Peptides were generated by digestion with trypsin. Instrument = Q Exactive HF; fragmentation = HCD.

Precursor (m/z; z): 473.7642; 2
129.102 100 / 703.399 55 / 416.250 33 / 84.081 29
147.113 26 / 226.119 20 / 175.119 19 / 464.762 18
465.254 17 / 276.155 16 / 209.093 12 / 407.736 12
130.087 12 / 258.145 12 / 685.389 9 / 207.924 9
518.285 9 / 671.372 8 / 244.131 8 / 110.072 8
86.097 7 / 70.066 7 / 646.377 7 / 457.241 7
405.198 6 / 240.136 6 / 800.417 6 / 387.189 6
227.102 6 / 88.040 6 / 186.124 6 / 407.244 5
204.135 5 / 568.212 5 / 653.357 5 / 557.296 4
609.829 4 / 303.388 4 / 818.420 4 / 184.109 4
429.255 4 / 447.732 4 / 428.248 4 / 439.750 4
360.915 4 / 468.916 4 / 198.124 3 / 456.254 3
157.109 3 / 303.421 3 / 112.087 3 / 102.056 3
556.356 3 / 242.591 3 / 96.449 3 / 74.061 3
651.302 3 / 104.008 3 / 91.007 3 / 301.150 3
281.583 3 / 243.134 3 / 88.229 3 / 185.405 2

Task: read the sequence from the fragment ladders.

Precursor at m/z 473.7642 and 2+, hence neutral mass 945.514 Da.

For the y series, read from the C-terminus and start from water plus a proton (19.018):
y1 147.113: +128.095 = K
y2 276.155: +129.042 = E
y3 405.198: +129.043 = E
y4 518.285: +113.087 = L/I
y5 646.377: +128.092 = K
y6 703.399: +57.022 = G
MH+ - last y ion: 243.12 = a mass that would fit D + K, or R + S

b ladder, starting at 1.007 for a proton, read from the N-terminus:
b2 244.131: +243.124 = a mass that would fit D + K, or R + S
b3 301.150: +57.019 = G
b(n) 671.372: +370.222 = an unresolved gap
b(n) 800.417: +129.045 = E
MH+ minus water minus the last b ion: 128.09 = K

Partial sequence: <gap 243.124>GKLEEK. Mass does not tell L from I, so L stands for either.

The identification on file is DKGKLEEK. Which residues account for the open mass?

243.124 = DK (calculated 243.122)
Whole peptide: calculated 945.513 Da, measured 945.514.

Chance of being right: 99%
Identified fragments:
ion	m/z
imm. K-NH3	84.08
imm. L/I	86.10
a1	88.04
imm. E	102.06
y1-H2O	129.10
y1-NH3	130.09
y1	147.11
int KG	186.12
b2-H2O	226.12
b2-NH3	227.10
int LE	243.13
b2	244.13
y2-H2O	258.15
y2	276.16
b3	301.15
y3-H2O	387.19
y3	405.20
y7-H2O²⁺	407.24
y7-NH3²⁺	407.74
y7²⁺	416.25
int GKLE	428.25
precursor-H2O²⁺	464.76
precursor-NH3²⁺	465.25
y4	518.29
y5	646.38
b6-H2O	653.36
b6	671.37
y6-H2O	685.39
y6	703.40
b7	800.42